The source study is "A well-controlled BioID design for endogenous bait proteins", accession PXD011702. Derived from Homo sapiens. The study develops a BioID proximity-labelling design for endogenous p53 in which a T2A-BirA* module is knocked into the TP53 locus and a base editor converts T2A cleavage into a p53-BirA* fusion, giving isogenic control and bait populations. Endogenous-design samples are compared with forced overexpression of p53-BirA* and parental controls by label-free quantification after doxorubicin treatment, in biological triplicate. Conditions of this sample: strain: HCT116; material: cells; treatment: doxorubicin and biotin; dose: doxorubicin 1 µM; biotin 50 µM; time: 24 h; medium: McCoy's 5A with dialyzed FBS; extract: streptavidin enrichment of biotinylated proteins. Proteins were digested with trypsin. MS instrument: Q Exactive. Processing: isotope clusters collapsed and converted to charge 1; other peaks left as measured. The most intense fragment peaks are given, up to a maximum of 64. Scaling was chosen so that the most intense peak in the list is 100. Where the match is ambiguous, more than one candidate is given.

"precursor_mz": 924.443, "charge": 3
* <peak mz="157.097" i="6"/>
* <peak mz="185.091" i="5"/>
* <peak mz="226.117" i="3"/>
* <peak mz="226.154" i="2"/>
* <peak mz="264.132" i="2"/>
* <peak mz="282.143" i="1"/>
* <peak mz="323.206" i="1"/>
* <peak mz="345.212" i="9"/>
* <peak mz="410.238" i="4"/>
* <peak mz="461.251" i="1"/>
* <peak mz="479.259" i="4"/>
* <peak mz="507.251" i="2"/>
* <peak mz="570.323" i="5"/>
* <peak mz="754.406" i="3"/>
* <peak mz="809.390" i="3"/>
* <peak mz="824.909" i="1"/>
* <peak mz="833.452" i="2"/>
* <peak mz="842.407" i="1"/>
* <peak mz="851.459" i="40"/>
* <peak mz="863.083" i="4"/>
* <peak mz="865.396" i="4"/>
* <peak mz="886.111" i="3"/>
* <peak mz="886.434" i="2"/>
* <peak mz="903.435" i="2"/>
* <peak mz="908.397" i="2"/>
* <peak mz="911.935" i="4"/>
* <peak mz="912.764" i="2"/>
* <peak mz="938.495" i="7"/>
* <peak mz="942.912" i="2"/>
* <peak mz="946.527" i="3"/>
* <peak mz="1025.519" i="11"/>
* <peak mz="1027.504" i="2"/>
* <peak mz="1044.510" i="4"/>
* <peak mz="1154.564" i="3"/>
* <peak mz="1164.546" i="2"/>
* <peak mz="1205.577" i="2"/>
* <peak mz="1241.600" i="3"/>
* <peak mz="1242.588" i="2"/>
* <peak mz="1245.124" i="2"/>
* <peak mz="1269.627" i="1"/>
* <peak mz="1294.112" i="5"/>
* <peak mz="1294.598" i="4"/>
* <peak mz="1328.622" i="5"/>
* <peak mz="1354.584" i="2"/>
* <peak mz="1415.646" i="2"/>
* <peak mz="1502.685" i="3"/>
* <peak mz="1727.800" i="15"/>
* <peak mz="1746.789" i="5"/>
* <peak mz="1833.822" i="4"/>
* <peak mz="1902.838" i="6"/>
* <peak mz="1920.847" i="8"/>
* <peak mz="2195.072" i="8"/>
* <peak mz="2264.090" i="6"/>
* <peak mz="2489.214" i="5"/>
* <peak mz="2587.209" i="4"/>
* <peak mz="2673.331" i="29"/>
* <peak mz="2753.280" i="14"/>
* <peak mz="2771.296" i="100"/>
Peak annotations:
  345.212 y3
  570.323 y5
  754.406 y7
  851.459 y8
  938.495 y9
  1025.519 y10
  1154.564 y11
  1241.600 y12
  1328.622 y13
  1502.685 y15
  1727.800 y17
  2195.072 y21
  2587.209 y24
  1294.112 y24++
  863.083 y24+++
  185.091 b2
  282.143 b3
  410.238 b4
  1044.510 b9
  1269.627 b11
  1746.789 b16
  1833.822 b17
  1920.847 b18
  2264.090 y22-H3PO4
  1245.124 y24-H3PO4++
  264.132 b3-H2O
  479.259 b5-H3PO4
  833.452 b8-H3PO4
  946.527 b9-H3PO4
  824.909 b16-H3PO4++
  1902.838 b18-H2O
  911.935 b18-H3PO4++
  157.097 a2
  2771.296 precursor
  226.117 internal-PQ
  226.154 internal-PK
  323.206 internal-PPK
  507.251 internal-PPSPQ
Rank 1: SPPKS(+79.97)PEKLPQSSSSESSPPSPQPTK
Reliability: 0.98
Modified residues: phosphorylation on S5; Molecular formula: C115H188N31O46P; Monoisotopic mass: 2770.3062 Da; Share of listed intensity explained: 78%; Backbone bonds with an ion: 15 of 25; Protein match: Serine/arginine repetitive matrix protein 2 (SRRM2, Q9UQ35); Observed mass: 2770.307 Da